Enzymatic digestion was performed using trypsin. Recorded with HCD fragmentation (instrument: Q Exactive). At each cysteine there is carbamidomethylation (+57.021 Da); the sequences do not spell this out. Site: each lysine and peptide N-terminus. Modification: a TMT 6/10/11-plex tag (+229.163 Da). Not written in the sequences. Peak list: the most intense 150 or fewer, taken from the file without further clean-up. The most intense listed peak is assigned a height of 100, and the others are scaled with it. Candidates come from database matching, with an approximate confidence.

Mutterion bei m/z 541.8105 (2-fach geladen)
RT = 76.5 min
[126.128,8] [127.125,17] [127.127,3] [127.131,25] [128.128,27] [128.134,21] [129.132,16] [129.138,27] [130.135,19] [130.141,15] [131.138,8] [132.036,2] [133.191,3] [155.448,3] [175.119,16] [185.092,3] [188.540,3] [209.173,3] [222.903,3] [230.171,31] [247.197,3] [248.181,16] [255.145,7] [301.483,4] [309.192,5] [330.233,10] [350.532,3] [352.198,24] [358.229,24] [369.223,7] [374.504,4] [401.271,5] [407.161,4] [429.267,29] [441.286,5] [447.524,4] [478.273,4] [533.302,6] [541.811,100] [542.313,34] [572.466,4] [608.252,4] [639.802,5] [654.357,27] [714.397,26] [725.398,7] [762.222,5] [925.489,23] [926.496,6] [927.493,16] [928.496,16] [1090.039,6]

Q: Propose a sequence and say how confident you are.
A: QAPTSPPR (90%)

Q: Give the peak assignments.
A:
ion	m/z
tag reporter	126.128
tag reporter	127.125
tag reporter	127.127
tag reporter	127.131
tag reporter	128.128
tag reporter	128.134
tag reporter	129.132
tag reporter	129.138
tag reporter	130.135
tag reporter	130.141
tag reporter	131.138
y1+	175.119
internal SP	185.092
whole tag	230.171
y2-NH3+	255.145
a1+	330.233
y3-NH3+	352.198
b1+	358.229
y3+	369.223
a2+	401.271
b2+	429.267
precursor-NH3++	533.302
precursor++	541.811
precursor++ M+1	542.313
y6+	654.357
b5+	714.397
y7+	725.398